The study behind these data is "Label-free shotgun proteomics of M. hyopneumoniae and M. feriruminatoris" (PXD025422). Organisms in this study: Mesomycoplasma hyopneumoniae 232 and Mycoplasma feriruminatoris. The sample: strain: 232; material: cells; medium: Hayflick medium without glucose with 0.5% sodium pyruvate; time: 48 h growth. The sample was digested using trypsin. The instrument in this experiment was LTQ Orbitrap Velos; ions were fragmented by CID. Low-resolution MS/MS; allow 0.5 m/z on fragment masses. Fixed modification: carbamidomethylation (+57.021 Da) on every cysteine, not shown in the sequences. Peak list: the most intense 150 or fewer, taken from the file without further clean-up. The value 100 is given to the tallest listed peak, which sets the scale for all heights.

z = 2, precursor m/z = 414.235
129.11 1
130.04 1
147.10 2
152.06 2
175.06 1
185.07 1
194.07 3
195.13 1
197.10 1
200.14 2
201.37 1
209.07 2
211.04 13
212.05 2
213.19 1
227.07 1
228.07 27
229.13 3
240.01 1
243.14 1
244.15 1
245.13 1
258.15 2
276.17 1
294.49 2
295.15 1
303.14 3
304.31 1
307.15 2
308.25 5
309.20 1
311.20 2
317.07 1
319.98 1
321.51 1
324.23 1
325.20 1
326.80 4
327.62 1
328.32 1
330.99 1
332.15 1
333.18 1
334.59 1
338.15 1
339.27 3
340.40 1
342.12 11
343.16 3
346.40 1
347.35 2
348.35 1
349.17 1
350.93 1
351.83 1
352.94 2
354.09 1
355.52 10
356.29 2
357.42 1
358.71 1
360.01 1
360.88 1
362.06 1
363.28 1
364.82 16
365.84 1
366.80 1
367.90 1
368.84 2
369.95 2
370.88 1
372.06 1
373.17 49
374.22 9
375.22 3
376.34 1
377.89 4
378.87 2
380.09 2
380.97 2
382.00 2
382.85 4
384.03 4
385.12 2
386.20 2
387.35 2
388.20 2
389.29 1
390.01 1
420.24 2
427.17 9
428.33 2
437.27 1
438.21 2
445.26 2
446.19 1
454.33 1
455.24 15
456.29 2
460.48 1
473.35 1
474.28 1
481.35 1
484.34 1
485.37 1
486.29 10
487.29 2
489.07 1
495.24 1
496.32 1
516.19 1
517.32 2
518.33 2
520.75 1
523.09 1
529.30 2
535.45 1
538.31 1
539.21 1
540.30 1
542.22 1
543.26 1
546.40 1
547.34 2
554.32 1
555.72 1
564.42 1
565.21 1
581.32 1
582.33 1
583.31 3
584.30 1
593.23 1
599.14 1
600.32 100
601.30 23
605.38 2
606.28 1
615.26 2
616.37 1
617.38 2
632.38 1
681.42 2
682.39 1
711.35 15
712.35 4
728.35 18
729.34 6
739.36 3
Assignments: 373.17 [y3 +PEK] | 486.29 [y4 +I] | 600.32 [y5 +N] | 728.35 [y6 +Q] | 364.82 [y6++] | 228.07 [b2 +VQ] | 342.12 [b3 +N] | 455.24 [b4 +I] | 583.31 [y5-NH3] | 711.35 [y6-NH3] | 211.04 [b2-NH3] | 374.22 [y3 iso1] | 456.29 [b4 iso1] | 487.29 [y4 iso1] | 584.30 [y5-NH3 iso1] | 601.30 [y5 iso1] | 712.35 [y6-NH3 iso1] | 729.34 [y6 iso1]
Top hit: VQNIPEK [0.99]
Calculated monoisotopic mass: 826.4549 Da
Intensity explained: 61%
Backbone bonds with an ion: 4 of 6
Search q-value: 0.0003
Source protein: ABC3 transporter permease C-terminal domain-containing protein (mhp452, Q600K3)
Taxon: Mesomycoplasma hyopneumoniae
Observed mass: 826.455 Da
Order not shown by the fragments: P5-K7